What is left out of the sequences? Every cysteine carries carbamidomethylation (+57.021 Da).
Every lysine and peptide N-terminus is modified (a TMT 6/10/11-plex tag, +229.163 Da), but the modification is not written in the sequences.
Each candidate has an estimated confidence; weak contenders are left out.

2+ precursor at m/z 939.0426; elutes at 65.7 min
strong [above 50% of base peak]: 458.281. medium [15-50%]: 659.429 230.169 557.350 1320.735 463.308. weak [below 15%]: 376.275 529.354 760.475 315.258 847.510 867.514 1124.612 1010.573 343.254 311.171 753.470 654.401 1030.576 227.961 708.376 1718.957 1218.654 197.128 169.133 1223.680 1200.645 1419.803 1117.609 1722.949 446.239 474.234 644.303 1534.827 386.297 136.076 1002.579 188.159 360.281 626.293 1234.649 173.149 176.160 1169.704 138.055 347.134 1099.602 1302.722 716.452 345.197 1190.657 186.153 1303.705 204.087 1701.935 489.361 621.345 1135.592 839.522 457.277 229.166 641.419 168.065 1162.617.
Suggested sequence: IDVPVNYSTPVSK
Estimated confidence: 0.99
Alternative assignments: -
Mods: only the fixed ones
Intensity explained: 87%
Backbone bonds with an ion: 11 of 12
Peak assignments: 136.08 = imm Y; 169.13 = VP-CO internal; 197.13 = VP internal; 230.17 = whole tag; 311.17 = PVN internal; 315.26 = a1; 343.25 = b1; 376.28 = y1; 458.28 = b2; 463.31 = y2; 474.23 = PVNY internal; 529.35 = a3; 557.35 = b3; 641.42 = y4-H2O; 654.40 = b4; 659.43 = y4; 753.47 = b5; 760.48 = y5; 839.52 = a6; 847.51 = y6; 867.51 = b6; 1002.58 = a7; 1010.57 = y7; 1030.58 = b7; 1099.60 = b8-H2O; 1117.61 = b8; 1124.61 = y8; 1190.66 = a9; 1200.65 = b9-H2O; 1218.65 = b9; 1223.68 = y9; 1302.72 = y10-H2O; 1303.71 = y10-NH3; 1320.74 = y10; 1419.80 = y11; 1534.83 = y12

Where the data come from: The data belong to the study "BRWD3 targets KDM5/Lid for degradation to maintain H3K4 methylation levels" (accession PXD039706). Organism(s): Drosophila melanogaster. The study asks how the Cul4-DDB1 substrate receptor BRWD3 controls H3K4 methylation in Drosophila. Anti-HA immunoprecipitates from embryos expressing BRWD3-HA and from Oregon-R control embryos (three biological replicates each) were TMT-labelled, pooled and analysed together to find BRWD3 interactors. The enzyme used for digestion was trypsin. Spectra from Orbitrap Fusion, fragmentation method HCD.